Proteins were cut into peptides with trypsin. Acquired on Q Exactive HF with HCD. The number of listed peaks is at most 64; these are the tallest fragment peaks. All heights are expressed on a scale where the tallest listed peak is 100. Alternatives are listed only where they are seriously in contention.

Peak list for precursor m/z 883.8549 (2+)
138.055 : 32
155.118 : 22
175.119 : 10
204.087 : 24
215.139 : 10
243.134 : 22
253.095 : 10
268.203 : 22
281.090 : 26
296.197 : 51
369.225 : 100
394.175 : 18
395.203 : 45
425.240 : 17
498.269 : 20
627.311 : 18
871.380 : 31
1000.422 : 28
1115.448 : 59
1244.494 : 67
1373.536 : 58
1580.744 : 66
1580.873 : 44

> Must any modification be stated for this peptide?
Yes. To be listed: phosphorylation on S1.

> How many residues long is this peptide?
14 residues long.

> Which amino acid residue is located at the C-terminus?
Arginine, written R.

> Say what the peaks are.
175.119: y1, 215.139: int LE-CO, 243.134: int LE, 253.095: a2, 281.090: b2, 296.197: b3-H3PO4, 369.225: y3, 394.175: b3, 425.240: b4-H3PO4, 498.269: y4, 627.311: y5, 871.380: y7, 1000.422: y8, 1115.448: y9, 1244.494: y10, 1373.536: y11

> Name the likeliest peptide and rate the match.
S(+79.97)ILEEDEEDEEPPR
Estimated confidence: almost certain

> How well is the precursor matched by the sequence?
Expected m/z 883.8538; deviation +1.2 ppm.

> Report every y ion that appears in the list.
y1, y3, y4, y5, y7, y8, y9, y10 and y11.